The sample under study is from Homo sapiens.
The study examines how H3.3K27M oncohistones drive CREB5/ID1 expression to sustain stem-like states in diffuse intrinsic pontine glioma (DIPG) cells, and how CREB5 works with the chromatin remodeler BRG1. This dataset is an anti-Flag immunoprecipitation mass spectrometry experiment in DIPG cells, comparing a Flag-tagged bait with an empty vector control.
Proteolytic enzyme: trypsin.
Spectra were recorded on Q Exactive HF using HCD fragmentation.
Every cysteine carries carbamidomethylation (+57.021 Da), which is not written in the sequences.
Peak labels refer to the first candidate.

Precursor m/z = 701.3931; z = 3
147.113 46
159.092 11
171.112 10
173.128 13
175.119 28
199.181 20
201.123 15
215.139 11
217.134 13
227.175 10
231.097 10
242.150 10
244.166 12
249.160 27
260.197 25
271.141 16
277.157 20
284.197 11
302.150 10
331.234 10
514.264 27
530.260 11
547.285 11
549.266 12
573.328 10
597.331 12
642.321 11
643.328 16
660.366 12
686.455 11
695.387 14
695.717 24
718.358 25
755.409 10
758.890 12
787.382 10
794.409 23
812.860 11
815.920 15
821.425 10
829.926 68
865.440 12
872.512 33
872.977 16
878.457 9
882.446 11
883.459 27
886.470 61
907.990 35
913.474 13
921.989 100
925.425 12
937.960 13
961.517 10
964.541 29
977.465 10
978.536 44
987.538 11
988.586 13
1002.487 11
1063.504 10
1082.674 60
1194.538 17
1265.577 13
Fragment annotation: 147.113 = y1; 260.197 = y2; 331.234 = y3; 514.264 = b4; 642.321 = b5; 755.409 = b6; 883.459 = b8; 758.890 = b13^2; 794.409 = b14^2; 829.926 = b15^2; 886.470 = b16^2; 921.989 = b17^2; 978.536 = b18^2; 907.990 = y17-18^2; 913.474 = b17-17^2; 695.387 = p-18^3; 695.717 = p-17^3; 171.112 = internal GL; 242.150 = internal QL
Match: RLEDQLAGLQQELAALALK, carrying a sodium ion in place of a proton (+21.982 Da) at an undetermined site (prob. 0.90)
Precursor neutral mass: 2101.157 Da